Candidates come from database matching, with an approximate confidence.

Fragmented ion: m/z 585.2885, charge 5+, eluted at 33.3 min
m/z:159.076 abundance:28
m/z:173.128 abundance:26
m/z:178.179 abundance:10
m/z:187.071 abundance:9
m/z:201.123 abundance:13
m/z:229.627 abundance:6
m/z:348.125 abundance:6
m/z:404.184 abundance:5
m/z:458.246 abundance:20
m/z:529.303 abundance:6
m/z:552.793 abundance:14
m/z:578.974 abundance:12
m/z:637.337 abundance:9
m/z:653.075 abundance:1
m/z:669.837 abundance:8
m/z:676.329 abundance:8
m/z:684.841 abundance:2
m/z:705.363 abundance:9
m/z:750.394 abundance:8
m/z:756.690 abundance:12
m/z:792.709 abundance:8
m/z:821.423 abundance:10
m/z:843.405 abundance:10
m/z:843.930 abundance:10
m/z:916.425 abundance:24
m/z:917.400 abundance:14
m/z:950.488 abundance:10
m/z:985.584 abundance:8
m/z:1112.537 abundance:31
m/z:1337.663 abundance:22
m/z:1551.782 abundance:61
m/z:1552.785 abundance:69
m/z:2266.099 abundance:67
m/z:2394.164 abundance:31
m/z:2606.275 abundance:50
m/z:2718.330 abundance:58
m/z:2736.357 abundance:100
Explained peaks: {"458.246": "y3", "229.627": "y3++", "916.425": "y7", "1112.537": "y9", "843.405": "y14++", "2266.099": "y19", "2736.357": "y23", "187.071": "b2", "2394.164": "b21", "2718.330": "y23-H2O", "159.076": "a2"}
Leading candidate: DAENVKPNQQIHAVEHPVEEEAPWR (fairly confident, 90%)
Calculated monoisotopic mass: 2921.4056 Da
Precursor mass error: +0.2 ppm
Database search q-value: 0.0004
Measured neutral mass: 2921.406 Da

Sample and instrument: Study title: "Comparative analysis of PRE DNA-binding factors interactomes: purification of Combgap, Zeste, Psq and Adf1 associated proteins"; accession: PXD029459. Source species: Drosophila melanogaster. Conditions of this sample: strain: S2 cells; material: nuclear extract; extract: immunoprecipitation eluate. Proteins were subjected to digestion with trypsin. What were the spectra measured on? Orbitrap Fusion Lumos.